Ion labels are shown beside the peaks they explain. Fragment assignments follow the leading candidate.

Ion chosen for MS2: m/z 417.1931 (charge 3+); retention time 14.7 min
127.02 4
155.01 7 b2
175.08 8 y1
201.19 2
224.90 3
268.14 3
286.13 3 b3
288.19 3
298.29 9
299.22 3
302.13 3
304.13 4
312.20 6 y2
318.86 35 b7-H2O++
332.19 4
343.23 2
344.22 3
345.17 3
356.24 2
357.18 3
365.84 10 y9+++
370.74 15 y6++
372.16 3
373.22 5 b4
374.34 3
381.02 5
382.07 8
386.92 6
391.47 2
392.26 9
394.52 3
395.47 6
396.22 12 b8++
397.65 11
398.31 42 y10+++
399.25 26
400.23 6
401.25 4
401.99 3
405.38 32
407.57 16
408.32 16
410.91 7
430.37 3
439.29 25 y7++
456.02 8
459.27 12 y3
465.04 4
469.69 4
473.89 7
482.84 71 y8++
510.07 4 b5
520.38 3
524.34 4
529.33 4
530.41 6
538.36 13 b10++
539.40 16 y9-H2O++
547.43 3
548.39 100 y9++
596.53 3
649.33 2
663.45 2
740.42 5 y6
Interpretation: GPMSHGSHFHR, 99%
PTMs: none | Calculated monoisotopic mass: 1248.5571 Da | Mass error: +0.3 ppm | Intensity explained: 59% | Bonds covered: 8 of 10 | Protein: Large ribosomal subunit protein uL3 (rplC, A6QJ92) | Organism: Staphylococcus aureus

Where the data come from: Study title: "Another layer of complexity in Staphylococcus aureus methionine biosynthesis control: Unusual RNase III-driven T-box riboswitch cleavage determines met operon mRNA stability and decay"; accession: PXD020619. Source species: Staphylococcus aureus subsp. aureus str. Newman. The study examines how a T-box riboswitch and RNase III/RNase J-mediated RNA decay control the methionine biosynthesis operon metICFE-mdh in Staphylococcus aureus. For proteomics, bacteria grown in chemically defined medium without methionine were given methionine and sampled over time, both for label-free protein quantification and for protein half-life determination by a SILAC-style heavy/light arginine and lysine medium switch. Digestion: trypsin. These are CID spectra. Fragment m/z values are accurate only to about 0.5.